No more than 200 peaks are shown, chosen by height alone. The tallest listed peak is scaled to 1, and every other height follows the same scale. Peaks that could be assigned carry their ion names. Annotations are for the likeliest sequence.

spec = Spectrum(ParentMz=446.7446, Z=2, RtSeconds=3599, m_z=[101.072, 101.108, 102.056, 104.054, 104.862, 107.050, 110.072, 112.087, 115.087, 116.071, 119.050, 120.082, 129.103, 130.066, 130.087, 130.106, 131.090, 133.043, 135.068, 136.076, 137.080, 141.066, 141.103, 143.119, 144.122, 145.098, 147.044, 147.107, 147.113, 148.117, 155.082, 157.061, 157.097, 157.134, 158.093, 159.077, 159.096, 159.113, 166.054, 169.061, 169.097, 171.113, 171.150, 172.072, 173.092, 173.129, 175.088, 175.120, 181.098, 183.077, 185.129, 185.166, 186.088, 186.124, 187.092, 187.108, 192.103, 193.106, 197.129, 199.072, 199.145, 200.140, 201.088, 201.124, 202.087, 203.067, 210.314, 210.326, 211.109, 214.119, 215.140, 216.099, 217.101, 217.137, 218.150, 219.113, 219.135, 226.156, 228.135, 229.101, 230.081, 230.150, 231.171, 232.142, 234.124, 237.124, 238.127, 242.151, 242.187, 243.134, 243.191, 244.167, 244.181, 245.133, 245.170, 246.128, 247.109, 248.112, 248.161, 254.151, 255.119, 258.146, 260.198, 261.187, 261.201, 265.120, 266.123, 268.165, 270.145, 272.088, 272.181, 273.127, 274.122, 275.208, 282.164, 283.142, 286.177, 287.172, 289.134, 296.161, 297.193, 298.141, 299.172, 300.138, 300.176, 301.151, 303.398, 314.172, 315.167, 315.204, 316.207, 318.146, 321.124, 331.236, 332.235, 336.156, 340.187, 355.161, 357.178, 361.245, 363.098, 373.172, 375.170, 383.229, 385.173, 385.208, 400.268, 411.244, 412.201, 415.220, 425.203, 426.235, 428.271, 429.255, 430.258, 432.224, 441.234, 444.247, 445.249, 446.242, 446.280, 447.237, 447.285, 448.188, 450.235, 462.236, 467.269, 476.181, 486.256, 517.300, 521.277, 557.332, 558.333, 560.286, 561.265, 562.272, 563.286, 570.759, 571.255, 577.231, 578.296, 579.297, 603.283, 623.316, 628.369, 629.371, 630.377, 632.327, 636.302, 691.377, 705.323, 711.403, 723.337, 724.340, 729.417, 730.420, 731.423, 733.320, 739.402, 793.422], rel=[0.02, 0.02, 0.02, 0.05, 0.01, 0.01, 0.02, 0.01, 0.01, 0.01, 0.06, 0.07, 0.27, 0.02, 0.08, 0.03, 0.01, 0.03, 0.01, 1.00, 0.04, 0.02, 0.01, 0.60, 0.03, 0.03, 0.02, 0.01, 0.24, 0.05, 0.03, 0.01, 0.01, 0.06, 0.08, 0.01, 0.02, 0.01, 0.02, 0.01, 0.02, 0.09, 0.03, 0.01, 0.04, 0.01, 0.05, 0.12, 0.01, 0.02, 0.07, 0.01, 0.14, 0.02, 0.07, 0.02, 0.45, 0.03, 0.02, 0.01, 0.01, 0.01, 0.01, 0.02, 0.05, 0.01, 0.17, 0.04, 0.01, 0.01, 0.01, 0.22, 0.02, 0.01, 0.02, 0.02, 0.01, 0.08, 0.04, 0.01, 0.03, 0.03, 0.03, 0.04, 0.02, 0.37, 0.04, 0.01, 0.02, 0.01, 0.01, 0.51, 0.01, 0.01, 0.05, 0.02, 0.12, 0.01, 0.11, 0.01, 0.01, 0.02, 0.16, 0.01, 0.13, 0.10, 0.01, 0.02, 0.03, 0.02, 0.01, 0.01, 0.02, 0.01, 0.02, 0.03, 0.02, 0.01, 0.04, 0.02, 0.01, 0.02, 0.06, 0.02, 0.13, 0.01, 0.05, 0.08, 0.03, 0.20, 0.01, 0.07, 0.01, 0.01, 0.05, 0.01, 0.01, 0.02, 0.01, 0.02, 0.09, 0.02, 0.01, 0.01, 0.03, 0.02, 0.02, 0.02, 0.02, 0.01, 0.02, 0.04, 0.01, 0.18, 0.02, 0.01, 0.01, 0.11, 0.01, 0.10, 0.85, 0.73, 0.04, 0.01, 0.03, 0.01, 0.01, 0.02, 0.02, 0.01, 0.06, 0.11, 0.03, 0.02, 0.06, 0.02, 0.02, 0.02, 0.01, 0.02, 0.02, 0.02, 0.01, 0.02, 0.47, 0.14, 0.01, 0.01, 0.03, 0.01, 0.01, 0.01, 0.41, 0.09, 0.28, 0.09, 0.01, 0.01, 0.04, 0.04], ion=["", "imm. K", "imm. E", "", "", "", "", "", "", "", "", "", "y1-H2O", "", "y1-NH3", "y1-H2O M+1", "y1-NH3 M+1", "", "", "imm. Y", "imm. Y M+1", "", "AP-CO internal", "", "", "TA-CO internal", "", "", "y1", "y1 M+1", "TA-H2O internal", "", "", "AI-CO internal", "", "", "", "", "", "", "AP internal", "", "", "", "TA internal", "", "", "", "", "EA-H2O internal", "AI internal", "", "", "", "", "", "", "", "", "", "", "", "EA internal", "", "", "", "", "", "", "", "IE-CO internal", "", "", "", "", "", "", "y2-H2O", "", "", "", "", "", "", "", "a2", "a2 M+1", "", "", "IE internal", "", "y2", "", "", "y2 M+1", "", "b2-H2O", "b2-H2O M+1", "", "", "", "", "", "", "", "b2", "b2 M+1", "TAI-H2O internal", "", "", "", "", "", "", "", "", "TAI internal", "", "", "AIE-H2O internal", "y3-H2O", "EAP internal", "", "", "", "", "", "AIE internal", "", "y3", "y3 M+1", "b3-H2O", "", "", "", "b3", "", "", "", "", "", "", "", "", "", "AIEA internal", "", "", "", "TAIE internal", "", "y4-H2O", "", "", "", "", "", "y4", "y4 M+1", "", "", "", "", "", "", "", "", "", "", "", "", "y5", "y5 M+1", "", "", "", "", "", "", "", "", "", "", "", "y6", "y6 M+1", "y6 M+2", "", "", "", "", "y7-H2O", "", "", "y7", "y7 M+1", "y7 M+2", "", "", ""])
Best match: YTAIEAPK - 99%
Modified residues: none | Error: +5.0 ppm | Intensity explained: 41% | Bonds covered: 7 of 7 | Organism: Drosophila melanogaster | Observed mass: 891.475 Da | Residues whose order the peaks leave open: none

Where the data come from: The sample was obtained from Drosophila melanogaster. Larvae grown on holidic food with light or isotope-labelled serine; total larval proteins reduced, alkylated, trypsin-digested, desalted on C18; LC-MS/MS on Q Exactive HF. The sample was digested using trypsin. Fragmentation: HCD.